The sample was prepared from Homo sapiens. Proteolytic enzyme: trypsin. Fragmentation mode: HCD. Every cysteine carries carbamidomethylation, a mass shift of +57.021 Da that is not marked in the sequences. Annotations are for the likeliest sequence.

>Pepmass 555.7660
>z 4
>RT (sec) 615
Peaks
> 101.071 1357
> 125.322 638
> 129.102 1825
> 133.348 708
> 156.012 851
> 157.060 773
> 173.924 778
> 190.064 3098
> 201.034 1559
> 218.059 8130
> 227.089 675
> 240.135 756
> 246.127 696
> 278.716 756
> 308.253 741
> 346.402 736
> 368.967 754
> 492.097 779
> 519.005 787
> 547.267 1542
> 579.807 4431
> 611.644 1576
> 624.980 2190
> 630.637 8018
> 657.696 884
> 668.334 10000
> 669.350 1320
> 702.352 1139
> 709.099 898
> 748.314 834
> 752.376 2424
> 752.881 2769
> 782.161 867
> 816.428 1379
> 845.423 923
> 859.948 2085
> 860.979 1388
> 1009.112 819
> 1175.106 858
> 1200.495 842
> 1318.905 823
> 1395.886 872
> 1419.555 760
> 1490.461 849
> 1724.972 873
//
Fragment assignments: 101.071 [imm Q] | 190.064 [a2] | 218.059 [b2] | 579.807 [y9++] | 611.644 [y15+++] | 630.637 [y16+++] | 668.334 [y17+++]
Interpretation: GCLGNSKTEDQRNEEKAQR, 60%; else something else, 40%
Precursor neutral mass: 2219.035 Da